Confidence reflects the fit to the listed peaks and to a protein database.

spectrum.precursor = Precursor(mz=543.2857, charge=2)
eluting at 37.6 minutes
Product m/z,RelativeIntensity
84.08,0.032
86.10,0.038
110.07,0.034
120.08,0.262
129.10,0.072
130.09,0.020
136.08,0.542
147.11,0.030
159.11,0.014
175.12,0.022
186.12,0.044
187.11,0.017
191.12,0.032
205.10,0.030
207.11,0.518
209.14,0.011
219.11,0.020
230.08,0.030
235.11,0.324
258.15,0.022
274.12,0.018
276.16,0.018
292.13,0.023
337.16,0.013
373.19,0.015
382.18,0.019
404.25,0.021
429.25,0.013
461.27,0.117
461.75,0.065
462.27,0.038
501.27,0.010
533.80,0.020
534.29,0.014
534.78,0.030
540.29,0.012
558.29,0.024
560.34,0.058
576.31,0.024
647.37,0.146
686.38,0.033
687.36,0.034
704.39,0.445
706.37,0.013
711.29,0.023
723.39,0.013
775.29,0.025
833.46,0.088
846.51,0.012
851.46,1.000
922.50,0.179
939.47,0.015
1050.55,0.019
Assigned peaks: 147.11 is y1+ +K, 276.16 is y2+ +E, 404.25 is y3+ +K, 461.27 is y4+ +G, 560.34 is y5+ +V, 647.37 is y6+ +S, 704.39 is y7+ +G, 851.46 is y8+ +F, 922.50 is y9+ +A, 461.75 is y9++, 235.11 is b2+ +YA, 382.18 is b3+ +F, 939.47 is b9+, 129.10 is y1-H2O+, 130.09 is y1-NH3+, 258.15 is y2-H2O+, 686.38 is y7-H2O+, 833.46 is y8-H2O+, 207.11 is a2+, 534.29 is p-H2O++, 534.78 is p-NH3++, 159.11 is SV-CO internal, 186.12 is GK internal, 187.11 is SV internal, 191.12 is AF-CO internal, 205.10 is FG internal, 219.11 is AF internal, 274.12 is FGS-H2O internal, 292.13 is FGS internal, 84.08 is Imm-K-NH3, 120.08 is Imm-F, 136.08 is Imm-Y
Ranked matches:
- YAFGSVGKEK (99%)
Chemical formula: C50H76N12O15
Share of listed intensity explained: 91%
Bond coverage: 9 of 9
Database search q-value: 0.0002
From protein: Peptidyl-prolyl cis-trans isomerase FKBP4 (FKBP4, Q02790)
Location: 225-234
Organism: Homo sapiens
Neutral mass: 1084.557 Da
Order not fixed by the main ion series: none

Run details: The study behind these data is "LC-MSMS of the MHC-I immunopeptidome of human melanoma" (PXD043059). The sample analysed here came from Homo sapiens. Sample details: extract: MHC class I immunoprecipitated peptides. Note that the peptides were measured with no protease digestion. The peptides were measured on orbitrap.